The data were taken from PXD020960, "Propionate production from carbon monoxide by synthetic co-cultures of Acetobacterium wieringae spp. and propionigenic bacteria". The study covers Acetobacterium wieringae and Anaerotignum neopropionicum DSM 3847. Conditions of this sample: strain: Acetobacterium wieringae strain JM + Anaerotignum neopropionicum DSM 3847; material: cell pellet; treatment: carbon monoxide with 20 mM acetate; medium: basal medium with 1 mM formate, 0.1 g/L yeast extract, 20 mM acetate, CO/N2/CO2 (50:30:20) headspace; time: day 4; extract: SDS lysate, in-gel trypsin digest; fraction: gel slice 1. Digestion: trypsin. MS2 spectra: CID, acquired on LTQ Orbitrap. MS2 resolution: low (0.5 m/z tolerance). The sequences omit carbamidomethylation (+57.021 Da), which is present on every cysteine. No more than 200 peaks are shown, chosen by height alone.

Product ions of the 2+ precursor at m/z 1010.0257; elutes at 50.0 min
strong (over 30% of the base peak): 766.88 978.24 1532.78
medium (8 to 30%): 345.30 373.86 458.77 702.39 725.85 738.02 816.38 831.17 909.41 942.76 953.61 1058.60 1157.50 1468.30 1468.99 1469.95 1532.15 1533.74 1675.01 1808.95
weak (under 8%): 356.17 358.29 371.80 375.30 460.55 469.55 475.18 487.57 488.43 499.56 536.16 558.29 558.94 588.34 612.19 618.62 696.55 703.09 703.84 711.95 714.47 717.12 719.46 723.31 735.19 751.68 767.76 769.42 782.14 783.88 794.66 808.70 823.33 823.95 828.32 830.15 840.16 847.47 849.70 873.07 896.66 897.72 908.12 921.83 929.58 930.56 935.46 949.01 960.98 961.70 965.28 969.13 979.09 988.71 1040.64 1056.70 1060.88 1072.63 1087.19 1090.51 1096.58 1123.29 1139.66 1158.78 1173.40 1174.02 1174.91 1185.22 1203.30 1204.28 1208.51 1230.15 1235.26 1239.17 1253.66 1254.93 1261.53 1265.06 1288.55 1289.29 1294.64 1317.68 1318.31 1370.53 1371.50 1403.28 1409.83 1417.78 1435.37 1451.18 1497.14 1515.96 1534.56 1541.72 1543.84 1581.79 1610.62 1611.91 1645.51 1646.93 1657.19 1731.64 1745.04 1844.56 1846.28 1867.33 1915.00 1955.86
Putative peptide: LPYLPM[Oxidation]DDELNPFLGLR, 0.90
Modified residues: oxidation on M6
Formula: C93H143N21O27S
Precursor mass error: +9.2 ppm
Explained intensity: 38%
Backbone bonds with an ion: 9 of 16
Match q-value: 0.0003
Protein: Phosphoenolpyruvate-protein phosphotransferase (ptsI, A0A1F2PG68)
Fragment matches:
m/z 345.30: y3
m/z 356.17: b3-H2O
m/z 702.39: y6
m/z 766.88: y13++
m/z 816.38: y7
m/z 828.32: b7-H2O
m/z 929.58: y8
m/z 930.56: y8 isotope
m/z 953.61: y16++
m/z 1040.64: y9-H2O
m/z 1058.60: y9
m/z 1072.63: b9-H2O
m/z 1090.51: b9
m/z 1288.55: y11
m/z 1317.68: b11
m/z 1532.78: y13
m/z 1533.74: y13 isotope
m/z 1543.84: b13-H2O
m/z 1675.01: b14
m/z 1808.95: y15